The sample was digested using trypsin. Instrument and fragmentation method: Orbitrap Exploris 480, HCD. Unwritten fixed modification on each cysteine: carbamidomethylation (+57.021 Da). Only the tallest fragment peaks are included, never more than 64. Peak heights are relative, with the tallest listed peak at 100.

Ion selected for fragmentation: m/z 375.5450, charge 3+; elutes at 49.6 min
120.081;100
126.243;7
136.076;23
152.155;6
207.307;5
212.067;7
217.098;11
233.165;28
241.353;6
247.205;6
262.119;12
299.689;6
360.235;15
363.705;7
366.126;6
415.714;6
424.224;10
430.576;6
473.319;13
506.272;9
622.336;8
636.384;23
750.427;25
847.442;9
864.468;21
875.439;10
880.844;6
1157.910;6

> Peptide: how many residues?
It has 9 residues.

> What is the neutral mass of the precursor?
Using (m/z − 1.00728) × 3, the mass is 1123.613 Da.

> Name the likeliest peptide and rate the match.
LFNNYIRGK, confident

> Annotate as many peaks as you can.
120.081 -> immonium F; 136.076 -> immonium Y; 233.165 -> a(2)+; 262.119 -> int. FN; 360.235 -> y(3)+; 424.224 -> y(7)-NH3++; 473.319 -> y(4)+; 506.272 -> y(8)++; 636.384 -> y(5)+; 750.427 -> y(6)+; 847.442 -> y(7)-NH3+; 864.468 -> y(7)+

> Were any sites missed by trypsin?
1 missed, following R7.

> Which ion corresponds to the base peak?
The peak at m/z 120.081 is the ion immonium F, which here means the immonium ion of phenylalanine.

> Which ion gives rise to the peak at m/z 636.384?
m/z 636.384 = y(5)+; the last 5 residues (YIRGK), charge 1+.

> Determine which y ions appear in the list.
y3, y4, y5, y6, y7 and y8.